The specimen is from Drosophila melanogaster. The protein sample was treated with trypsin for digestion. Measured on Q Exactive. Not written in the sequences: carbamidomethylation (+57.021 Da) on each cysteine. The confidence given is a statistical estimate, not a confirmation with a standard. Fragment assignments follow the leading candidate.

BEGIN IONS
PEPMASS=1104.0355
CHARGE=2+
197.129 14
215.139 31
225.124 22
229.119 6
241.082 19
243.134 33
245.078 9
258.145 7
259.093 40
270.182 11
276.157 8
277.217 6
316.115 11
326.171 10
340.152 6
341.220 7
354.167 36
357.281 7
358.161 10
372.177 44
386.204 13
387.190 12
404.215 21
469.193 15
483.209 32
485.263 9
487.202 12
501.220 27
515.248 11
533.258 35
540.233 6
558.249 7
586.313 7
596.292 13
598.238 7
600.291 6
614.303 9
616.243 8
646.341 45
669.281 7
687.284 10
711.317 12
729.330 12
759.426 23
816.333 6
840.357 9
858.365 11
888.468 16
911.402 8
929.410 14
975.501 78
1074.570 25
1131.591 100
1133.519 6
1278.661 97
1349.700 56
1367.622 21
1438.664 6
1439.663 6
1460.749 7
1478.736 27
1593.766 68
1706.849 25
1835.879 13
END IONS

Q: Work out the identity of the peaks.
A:
276.157: y2+ +EK
404.215: y3+ +Q
533.258: y4+ +E
646.341: y5+ +L
759.426: y6+ +I
888.468: y7+ +E
975.501: y8+ +S
1074.570: y9+ +V
1131.591: y10+ +G
1278.661: y11+ +F
1349.700: y12+ +A
1478.736: y13+ +E
1593.766: y14+ +D
1706.849: y15+ +L
1835.879: y16+ +E
243.134: b2+ +EL
372.177: b3+ +E
501.220: b4+ +E
614.303: b5+ +L
729.330: b6+ +D
929.410: b8+ +EA
258.145: y2-H2O+
386.204: y3-H2O+
387.190: y3-NH3+
515.248: y4-H2O+
225.124: b2-H2O+
354.167: b3-H2O+
483.209: b4-H2O+
596.292: b5-H2O+
711.317: b6-H2O+
840.357: b7-H2O+
911.402: b8-H2O+
215.139: a2+
586.313: a5+
229.119: internal-LD
241.082: internal-EE-H2O
245.078: internal-DE
259.093: internal-EE
316.115: internal-DEA
340.152: internal-ELD-H2O
358.161: internal-ELD
485.263: internal-LEEL
487.202: internal-EELD

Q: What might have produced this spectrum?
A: ELEELDEAFGVSEILEQEK - 99%